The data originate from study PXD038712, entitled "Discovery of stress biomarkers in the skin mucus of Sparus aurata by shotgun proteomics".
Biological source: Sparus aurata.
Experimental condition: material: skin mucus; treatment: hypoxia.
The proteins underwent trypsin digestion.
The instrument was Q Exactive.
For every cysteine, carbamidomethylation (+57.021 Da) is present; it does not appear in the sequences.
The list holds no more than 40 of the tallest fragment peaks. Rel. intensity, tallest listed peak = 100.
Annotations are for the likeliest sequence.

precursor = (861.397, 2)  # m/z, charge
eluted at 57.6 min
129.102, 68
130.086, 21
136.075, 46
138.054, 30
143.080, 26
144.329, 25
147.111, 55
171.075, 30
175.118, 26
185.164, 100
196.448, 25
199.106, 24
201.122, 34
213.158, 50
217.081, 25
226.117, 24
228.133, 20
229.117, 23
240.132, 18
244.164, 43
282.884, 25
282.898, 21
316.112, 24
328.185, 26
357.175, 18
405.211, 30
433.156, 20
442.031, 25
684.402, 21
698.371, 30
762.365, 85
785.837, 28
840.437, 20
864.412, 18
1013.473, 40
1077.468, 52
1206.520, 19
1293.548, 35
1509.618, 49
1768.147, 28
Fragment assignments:
m/z 147.111: y1+
m/z 762.365: y6+
m/z 1077.468: y9+
m/z 1206.520: y10+
m/z 1293.548: y11+
m/z 1509.618: y13+
m/z 213.158: b2+
m/z 328.185: b3+
m/z 129.102: y1-H2O+
m/z 130.086: y1-NH3+
m/z 698.371: y6-CH4SO+
m/z 1013.473: y9-CH4SO+
m/z 185.164: a2+
m/z 316.112: internal EGE
m/z 433.156: internal DTSE
Potential peptides:
#1 IVDTSEGEEPEEM[Oxidation]LK (0.90)
Modifications: oxidation on M13
Matched intensity: 51%
Measured neutral mass: 1720.779 Da